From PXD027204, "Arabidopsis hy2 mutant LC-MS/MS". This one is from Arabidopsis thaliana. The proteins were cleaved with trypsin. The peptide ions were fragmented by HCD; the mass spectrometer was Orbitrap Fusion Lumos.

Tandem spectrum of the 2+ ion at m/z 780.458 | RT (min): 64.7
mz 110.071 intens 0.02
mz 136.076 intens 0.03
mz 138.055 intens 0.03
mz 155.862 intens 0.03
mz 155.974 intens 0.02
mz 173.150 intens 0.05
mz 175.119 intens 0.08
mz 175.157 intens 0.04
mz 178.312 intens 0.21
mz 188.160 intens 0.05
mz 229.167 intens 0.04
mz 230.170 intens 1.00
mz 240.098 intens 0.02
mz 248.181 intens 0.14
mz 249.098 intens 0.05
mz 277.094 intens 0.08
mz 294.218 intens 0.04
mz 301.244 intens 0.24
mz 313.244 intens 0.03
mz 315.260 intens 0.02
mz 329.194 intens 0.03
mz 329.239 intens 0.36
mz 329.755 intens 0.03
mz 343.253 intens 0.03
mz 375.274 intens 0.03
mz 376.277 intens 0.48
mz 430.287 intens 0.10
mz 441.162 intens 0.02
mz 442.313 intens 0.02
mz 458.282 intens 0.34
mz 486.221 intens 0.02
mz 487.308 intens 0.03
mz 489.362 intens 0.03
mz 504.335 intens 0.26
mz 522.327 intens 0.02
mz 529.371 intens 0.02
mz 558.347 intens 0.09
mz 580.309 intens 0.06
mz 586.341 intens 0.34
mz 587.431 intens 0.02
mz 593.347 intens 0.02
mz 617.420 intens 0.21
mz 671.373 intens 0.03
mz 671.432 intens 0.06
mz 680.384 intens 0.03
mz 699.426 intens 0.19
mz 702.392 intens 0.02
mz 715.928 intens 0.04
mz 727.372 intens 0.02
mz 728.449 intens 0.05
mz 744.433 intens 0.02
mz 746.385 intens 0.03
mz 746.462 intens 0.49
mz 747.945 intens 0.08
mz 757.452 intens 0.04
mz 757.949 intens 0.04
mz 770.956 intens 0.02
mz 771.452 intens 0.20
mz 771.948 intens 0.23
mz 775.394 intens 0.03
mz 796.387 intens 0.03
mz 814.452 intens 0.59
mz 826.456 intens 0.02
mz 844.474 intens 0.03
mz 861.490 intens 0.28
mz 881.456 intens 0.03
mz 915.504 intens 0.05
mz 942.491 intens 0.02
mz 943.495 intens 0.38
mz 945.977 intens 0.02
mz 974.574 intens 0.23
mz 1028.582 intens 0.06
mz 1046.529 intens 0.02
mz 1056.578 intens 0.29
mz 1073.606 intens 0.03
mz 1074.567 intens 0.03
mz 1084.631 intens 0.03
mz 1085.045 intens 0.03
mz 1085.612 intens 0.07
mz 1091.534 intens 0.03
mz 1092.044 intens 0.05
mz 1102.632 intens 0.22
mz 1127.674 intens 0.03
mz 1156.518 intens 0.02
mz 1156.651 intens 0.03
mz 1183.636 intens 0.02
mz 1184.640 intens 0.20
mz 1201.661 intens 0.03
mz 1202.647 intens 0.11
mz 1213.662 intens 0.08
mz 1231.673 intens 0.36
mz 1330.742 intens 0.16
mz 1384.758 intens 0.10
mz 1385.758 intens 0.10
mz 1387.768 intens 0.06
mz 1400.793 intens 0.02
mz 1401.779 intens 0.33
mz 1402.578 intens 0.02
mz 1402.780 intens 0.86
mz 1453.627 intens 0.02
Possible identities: {"(+229.16)-VEQLDELQK(+229.16)": "99%"}
Molecular formula: C63[13C]8H120N14[15N]2O22
Monoisotopic mass: 1558.8972 Da
Share of listed intensity explained: 66%
Cleavages seen: 8 of 8
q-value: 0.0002
Neutral mass: 1558.901 Da
Residues the ladder does not order: none
Peaks accounted for: 230.170 -> intact tag, 301.244 -> a1, 329.239 -> b1, 376.277 -> y1, 430.287 -> a2, 458.282 -> b2, 486.221 -> internal EQLD, 487.308 -> y2-NH3, 504.335 -> y2, 558.347 -> a3, 586.341 -> b3, 617.420 -> y3, 671.432 -> a4, 699.426 -> b4, 728.449 -> y4-H2O, 746.462 -> y4, 771.452 -> precursor-H2O 2+, 771.948 -> precursor-NH3 2+, 814.452 -> b5, 861.490 -> y5, 915.504 -> a6, 943.495 -> b6, 974.574 -> y6, 1028.582 -> a7, 1056.578 -> b7, 1084.631 -> y7-H2O, 1085.612 -> y7-NH3, 1102.632 -> y7, 1156.651 -> a8, 1184.640 -> b8, 1213.662 -> y8-H2O, 1231.673 -> y8